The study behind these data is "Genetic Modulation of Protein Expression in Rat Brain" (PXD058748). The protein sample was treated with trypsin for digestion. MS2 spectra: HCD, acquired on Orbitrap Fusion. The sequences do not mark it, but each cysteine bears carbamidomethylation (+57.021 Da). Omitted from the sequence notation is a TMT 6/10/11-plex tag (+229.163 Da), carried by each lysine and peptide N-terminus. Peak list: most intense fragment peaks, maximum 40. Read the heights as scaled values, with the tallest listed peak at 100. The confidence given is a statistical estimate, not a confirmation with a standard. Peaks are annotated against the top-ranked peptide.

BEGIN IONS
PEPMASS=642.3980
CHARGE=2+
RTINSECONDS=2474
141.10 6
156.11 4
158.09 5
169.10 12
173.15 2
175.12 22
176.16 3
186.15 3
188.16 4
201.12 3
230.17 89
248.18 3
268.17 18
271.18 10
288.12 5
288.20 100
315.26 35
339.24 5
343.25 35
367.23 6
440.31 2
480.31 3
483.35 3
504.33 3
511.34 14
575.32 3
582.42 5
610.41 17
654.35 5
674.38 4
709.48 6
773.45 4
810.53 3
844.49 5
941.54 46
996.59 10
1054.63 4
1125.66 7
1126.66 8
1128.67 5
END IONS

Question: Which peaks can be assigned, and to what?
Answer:
175.12	y1
288.20	y2
575.32	y5
674.38	y6
773.45	y7
844.49	y8
941.54	y9
343.25	b1
440.31	b2
511.34	b3
610.41	b4
709.48	b5
810.53	b6
996.59	b8
158.09	y1-NH3
271.18	y2-NH3
315.26	a1
483.35	a3
582.42	a4
141.10	int. PA-CO
169.10	int. PA
201.12	int. VT
268.17	int. PAV
288.12	int. TAD
367.23	int. PAVV
230.17	whole tag

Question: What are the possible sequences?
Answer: LPAVVTADLR
ID confidence: high, 99%

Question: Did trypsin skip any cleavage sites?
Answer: Count: 0.

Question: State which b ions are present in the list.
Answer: b1, b2, b3, b4, b5, b6 and b8.

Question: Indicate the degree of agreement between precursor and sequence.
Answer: The expected m/z is 642.3979, making the error +0.2 ppm.